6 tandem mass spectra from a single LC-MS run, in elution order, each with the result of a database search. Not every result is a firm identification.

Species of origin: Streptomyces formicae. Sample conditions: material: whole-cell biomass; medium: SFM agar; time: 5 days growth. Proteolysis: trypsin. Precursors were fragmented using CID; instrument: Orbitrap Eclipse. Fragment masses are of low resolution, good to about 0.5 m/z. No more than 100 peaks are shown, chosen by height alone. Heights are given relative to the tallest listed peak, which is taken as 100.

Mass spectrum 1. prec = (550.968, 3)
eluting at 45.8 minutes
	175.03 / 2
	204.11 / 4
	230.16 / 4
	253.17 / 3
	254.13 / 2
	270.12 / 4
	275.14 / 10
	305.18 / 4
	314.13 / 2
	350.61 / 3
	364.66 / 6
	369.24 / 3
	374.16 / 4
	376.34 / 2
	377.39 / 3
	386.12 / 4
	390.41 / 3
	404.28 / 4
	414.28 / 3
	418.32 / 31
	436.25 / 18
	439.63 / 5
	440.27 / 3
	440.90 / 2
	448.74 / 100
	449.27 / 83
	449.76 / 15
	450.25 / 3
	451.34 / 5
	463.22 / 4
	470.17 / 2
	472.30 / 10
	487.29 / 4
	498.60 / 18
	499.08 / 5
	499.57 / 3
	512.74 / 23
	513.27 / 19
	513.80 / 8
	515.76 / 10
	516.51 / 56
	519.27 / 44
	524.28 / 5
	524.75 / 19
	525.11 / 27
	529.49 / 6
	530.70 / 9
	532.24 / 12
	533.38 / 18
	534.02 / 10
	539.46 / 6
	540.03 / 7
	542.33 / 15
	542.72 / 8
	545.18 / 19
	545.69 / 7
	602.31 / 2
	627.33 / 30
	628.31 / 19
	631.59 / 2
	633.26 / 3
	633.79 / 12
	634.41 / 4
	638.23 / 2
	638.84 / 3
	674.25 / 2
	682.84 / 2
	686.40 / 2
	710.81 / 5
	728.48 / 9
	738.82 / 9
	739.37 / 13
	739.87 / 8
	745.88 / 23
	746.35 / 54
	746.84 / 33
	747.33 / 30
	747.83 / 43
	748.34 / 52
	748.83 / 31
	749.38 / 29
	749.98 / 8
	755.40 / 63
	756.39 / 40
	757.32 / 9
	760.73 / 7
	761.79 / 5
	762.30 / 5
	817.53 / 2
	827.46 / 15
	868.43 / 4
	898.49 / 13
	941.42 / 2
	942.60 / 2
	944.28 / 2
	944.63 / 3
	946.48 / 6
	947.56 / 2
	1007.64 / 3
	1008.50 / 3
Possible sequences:
- [+304.2071]-ASYELRPGSPGGR [fairly confident]
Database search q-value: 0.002
Fragment annotation: 175.03 -> y1 | 386.12 -> y4 | 627.33 -> y7 | 448.74 -> y9++ | 376.34 -> b1 | 463.22 -> b2 | 755.40 -> b4 | 868.43 -> b5 | 512.74 -> b6++ | 633.79 -> b9++ | 739.37 -> b12++ | 545.18 -> p-H2O+++ | 756.39 -> b4 isotope

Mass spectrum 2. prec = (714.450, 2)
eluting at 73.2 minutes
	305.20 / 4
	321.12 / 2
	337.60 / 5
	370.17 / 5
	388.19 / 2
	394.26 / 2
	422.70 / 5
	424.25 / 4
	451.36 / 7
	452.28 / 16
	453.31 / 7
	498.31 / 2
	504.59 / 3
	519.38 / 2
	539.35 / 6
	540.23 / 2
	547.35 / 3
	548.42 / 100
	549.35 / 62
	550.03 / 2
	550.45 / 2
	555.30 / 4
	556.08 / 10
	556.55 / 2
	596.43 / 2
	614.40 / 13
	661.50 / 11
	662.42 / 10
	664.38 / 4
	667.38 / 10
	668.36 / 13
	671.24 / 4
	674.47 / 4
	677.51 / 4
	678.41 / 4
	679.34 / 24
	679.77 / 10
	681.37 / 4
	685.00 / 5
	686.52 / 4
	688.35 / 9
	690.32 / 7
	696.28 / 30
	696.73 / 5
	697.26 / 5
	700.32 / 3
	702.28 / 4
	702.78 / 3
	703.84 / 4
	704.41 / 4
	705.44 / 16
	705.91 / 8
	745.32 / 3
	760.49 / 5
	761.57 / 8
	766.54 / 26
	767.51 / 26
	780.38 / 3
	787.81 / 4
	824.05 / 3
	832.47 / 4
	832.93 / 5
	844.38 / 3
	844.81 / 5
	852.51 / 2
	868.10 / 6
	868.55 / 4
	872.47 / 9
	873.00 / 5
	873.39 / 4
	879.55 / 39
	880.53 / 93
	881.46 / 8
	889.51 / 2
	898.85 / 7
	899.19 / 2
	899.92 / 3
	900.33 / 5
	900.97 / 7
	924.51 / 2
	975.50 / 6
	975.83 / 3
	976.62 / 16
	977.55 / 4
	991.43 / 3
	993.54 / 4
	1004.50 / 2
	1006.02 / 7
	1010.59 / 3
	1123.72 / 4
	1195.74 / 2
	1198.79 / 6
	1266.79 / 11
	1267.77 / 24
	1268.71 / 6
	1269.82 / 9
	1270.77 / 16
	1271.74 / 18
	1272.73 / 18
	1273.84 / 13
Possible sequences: none found

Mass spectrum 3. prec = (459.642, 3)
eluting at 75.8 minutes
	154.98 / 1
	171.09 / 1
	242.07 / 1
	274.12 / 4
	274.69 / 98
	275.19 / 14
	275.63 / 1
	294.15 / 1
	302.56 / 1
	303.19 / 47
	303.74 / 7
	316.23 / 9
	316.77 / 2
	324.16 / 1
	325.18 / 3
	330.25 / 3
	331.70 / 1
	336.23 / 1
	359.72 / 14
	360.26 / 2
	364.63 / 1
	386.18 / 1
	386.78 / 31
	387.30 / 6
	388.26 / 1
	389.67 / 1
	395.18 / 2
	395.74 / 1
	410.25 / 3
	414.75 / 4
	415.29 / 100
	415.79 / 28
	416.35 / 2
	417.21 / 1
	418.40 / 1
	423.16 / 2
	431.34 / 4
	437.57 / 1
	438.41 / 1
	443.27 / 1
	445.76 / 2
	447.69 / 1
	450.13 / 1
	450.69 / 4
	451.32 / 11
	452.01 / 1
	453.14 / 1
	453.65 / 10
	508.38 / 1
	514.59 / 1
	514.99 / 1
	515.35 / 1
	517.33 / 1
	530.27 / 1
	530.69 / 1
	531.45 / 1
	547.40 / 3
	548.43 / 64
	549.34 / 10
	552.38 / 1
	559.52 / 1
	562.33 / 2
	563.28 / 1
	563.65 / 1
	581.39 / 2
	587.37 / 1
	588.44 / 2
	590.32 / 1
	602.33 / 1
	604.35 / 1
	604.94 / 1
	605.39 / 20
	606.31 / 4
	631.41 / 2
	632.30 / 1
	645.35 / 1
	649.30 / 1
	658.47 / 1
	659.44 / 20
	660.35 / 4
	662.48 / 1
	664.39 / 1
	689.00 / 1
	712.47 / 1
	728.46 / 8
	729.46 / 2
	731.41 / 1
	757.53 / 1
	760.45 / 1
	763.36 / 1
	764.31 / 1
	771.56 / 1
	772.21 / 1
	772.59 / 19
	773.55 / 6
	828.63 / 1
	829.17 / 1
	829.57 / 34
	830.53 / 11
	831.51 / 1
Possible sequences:
- [+304.2071]-IGLALGPK[+304.2071] [fairly confident]
Fragment annotation: 451.32 -> y1 | 548.43 -> y2 | 274.69 -> y2++ | 605.39 -> y3 | 303.19 -> y3++ | 359.72 -> y4++ | 588.44 -> b3 | 659.44 -> b4 | 330.25 -> b4++ | 772.59 -> b5 | 386.78 -> b5++ | 829.57 -> b6 | 415.29 -> b6++ | 453.65 -> p-H2O+++ | 549.34 -> y2 isotope | 606.31 -> y3 isotope | 660.35 -> b4 isotope | 773.55 -> b5 isotope | 830.53 -> b6 isotope

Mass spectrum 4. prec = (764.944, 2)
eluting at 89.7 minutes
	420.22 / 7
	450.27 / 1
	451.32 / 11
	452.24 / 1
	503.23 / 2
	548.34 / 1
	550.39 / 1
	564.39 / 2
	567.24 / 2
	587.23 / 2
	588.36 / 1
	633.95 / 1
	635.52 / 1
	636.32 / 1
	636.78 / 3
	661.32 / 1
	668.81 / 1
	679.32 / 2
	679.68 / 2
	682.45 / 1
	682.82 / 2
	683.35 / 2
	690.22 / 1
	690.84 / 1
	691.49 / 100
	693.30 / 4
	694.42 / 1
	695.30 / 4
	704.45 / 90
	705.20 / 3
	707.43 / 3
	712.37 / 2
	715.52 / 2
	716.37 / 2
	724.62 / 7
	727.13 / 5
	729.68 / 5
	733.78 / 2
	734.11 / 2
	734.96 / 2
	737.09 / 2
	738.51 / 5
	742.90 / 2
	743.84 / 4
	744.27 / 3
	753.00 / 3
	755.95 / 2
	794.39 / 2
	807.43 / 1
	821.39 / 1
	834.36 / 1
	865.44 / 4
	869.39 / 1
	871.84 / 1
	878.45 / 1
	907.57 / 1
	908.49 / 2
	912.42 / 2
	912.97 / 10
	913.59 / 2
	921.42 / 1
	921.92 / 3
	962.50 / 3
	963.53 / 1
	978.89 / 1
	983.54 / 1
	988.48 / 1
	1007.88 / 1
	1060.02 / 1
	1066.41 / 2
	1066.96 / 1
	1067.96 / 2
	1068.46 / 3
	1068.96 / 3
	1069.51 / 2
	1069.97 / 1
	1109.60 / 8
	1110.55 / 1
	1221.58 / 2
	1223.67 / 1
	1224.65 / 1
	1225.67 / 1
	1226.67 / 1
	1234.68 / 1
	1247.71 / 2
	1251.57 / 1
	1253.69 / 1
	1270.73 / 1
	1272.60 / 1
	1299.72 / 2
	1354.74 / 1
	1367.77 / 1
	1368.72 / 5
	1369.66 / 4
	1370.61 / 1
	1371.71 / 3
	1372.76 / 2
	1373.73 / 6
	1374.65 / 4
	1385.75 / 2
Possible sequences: no peptide assigned

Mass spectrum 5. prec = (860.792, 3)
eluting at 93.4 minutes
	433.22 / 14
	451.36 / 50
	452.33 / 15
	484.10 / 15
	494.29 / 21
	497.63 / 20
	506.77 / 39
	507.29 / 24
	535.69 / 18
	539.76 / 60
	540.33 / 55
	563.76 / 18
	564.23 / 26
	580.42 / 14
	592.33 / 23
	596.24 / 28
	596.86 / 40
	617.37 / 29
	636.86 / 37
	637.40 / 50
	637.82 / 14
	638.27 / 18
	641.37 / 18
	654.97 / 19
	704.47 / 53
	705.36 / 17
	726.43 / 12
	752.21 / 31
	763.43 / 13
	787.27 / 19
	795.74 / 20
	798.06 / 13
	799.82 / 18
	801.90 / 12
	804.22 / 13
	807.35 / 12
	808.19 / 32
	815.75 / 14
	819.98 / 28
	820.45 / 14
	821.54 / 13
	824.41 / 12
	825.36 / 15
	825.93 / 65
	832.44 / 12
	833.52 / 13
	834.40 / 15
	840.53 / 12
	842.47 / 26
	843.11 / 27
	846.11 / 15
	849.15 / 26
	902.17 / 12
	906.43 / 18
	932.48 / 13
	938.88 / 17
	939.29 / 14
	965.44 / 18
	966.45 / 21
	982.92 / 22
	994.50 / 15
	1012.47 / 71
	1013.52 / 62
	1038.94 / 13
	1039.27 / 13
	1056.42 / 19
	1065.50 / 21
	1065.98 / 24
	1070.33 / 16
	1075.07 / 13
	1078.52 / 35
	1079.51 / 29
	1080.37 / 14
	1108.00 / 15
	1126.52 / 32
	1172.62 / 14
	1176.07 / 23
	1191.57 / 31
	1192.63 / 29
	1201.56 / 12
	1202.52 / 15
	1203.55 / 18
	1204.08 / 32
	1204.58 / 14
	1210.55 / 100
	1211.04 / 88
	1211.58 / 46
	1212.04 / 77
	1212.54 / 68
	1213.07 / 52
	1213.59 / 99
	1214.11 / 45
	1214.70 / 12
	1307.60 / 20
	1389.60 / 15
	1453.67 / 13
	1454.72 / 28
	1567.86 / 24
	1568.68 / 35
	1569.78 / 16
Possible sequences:
- [+304.2071]-GAALSPEASLALVESAAEDYRR [fairly confident]
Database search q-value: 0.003
Fragment annotation: 494.29 -> y3 | 654.97 -> y11++ | 825.93 -> y15++ | 938.88 -> y17++ | 1039.27 -> y19++ | 433.22 -> b2 | 617.37 -> b4 | 704.47 -> b5 | 1201.56 -> b10 | 636.86 -> b11++ | 1204.08 -> b21++ | 705.36 -> b5 isotope

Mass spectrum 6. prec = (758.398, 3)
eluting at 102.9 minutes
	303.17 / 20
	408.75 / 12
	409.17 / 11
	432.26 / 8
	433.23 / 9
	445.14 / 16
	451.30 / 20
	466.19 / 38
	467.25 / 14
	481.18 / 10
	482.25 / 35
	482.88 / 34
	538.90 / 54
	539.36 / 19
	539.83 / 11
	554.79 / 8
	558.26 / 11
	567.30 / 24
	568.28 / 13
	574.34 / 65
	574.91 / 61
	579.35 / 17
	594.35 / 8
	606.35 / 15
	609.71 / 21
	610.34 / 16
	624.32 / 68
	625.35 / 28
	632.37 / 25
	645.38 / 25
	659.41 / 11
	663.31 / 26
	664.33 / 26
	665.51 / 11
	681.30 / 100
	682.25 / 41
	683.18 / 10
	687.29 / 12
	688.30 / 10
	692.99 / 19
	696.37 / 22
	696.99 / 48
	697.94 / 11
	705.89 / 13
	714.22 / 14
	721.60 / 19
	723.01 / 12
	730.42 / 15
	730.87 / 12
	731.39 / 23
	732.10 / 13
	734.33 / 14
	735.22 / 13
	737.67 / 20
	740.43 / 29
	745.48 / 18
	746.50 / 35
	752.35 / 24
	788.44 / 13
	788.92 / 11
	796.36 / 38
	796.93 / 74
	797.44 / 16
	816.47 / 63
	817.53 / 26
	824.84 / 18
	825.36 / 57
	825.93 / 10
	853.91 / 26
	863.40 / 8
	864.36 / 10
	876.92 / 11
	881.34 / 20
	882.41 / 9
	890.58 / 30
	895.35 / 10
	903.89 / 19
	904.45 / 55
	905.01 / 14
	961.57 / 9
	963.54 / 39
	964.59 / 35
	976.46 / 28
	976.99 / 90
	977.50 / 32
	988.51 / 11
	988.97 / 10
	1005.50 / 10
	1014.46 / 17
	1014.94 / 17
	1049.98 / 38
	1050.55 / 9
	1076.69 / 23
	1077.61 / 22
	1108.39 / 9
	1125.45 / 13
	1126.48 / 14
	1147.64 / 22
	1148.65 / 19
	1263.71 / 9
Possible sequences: unidentified